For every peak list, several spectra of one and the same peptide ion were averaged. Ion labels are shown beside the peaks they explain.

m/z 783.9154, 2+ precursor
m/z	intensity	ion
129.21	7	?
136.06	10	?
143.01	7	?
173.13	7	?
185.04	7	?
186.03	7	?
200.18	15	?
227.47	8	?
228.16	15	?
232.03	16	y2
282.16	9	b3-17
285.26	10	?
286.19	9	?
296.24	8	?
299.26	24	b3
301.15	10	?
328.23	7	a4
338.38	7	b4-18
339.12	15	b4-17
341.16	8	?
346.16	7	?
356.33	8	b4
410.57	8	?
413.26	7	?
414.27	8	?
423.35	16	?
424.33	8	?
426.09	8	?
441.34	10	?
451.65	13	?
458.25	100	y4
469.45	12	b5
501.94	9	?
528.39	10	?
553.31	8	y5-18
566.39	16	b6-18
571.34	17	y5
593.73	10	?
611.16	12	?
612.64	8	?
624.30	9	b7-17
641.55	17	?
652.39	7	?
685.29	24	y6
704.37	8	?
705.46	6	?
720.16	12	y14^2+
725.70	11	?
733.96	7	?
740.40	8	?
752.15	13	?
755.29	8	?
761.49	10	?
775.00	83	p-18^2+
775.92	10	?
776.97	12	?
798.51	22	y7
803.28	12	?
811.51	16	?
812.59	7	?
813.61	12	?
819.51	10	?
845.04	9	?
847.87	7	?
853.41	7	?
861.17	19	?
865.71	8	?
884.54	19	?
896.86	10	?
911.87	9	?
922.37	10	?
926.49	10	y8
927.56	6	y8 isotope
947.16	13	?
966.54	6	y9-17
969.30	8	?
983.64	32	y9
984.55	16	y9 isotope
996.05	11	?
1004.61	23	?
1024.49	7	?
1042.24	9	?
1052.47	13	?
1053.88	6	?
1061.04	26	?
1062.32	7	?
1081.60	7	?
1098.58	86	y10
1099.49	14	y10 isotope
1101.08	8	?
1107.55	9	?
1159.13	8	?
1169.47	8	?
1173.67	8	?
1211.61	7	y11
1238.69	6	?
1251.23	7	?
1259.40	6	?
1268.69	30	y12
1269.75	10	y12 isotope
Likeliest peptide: QGLGLN(+0.98)GQINIPEGR
Estimated probability: 0.99
PTMs: deamidation on N6; Molecular formula: C66H111N21O23; Monoisotopic mass: 1565.8162 Da; Explained intensity: 46%; Backbone bonds with an ion: 11 of 14; Taxon: Escherichia coli; Order taken from the database: G2-L3, P12-E13, G14-R15

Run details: The sample originates from Escherichia coli. Frag. method: HCD. Fragments were measured at unit resolution, so match them within 0.5 m/z.